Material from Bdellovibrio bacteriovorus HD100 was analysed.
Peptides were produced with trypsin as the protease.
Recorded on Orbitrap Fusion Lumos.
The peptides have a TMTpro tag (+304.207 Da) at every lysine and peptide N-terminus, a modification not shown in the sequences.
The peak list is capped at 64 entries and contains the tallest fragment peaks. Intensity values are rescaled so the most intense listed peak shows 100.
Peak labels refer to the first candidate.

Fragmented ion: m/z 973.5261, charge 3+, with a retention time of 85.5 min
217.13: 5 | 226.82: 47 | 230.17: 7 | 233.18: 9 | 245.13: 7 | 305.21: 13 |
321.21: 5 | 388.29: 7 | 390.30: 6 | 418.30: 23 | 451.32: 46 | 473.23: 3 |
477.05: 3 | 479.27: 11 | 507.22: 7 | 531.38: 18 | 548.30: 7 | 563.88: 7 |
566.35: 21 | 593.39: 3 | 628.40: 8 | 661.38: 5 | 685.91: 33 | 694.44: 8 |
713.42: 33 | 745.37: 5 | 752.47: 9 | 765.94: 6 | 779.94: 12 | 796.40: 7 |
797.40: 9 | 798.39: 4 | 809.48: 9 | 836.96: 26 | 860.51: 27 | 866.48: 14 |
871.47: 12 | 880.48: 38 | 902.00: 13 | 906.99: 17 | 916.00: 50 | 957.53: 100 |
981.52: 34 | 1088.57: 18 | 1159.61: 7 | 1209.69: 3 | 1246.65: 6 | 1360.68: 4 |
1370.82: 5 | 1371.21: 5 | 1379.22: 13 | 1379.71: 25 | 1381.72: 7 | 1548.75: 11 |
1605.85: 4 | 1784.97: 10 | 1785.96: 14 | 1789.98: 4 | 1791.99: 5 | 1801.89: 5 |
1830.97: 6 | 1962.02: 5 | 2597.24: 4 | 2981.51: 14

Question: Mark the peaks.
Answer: 451.32 (y1), 566.35 (y2), 713.42 (y3), 957.53 (y5), 479.27 (y5 2+), 1088.57 (y6), 1159.61 (y7), 1246.65 (y8), 1360.68 (y9), 1548.75 (y11), 418.30 (b1), 531.38 (b2), 694.44 (b3), 563.88 (b4 2+), 628.40 (b5 2+), 1370.82 (b6), 685.91 (b6 2+), 779.94 (b8 2+), 836.96 (b9 2+), 880.48 (b10 2+), 1830.97 (b11), 916.00 (b11 2+), 1962.02 (b12), 981.52 (b12 2+), 871.47 (b10-H2O 2+), 906.99 (b11-H2O 2+), 390.30 (a1), 217.13 (int. PF-CO), 245.13 (int. PF), 507.22 (int. PFFD), 305.21 (whole tag)

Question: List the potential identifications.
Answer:
1. LLYKEDGMNSAMPFFDK - 99%

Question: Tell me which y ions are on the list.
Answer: y1, y2, y3, y5, y6, y7, y8, y9 and y11.

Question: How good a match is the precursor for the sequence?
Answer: The calculated m/z equals 973.5253; accordingly, the error equals +0.9 ppm.